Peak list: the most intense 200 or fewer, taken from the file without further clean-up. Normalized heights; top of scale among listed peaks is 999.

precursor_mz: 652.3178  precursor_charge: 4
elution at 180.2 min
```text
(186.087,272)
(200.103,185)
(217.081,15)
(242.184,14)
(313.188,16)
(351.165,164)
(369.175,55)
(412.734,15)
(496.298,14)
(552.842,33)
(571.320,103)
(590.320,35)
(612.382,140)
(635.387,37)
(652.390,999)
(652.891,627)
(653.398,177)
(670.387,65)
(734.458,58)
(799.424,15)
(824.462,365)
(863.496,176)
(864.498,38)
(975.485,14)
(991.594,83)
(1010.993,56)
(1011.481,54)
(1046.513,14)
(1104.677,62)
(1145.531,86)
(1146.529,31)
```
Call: GQIDTAAC(cam)FRDLLGDSSEVSLSHK (90%)
Mods: carbamidomethylation on C8
Molecular formula: C109H176N32O40S
Calculated monoisotopic mass: 2605.2442 Da
Precursor mass error: -0.8 ppm
Explained intensity: 16%
Bond coverage: 8 of 23
Source protein: Histidine ammonia-lyase (hutH, Q88CZ7)
Neutral mass: 2605.242 Da
Identified fragments:
y5 571.320
y6 670.387
y7 799.424
y11 1145.531
y17 2+ 975.485
y18 2+ 1010.993
y19 2+ 1046.513
b2 186.087
y11 isotope 1146.529
Likely interfering peptide: AQLKEVLSFLR [z=2] - b2 200.103, b3 313.188, y5 635.387, y6 734.458, y7 863.496, y8 991.594, y9 1104.677

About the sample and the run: This one is from Pseudomonas putida KT2440. The sample: strain: PaW85 (KT2440 isogenic); material: whole cells; genotype: wild type; medium: M9 glucose + casamino acids; time: mid-log phase. The peptides come from proteins digested with trypsin. Mass spectrometer used: LTQ Orbitrap XL.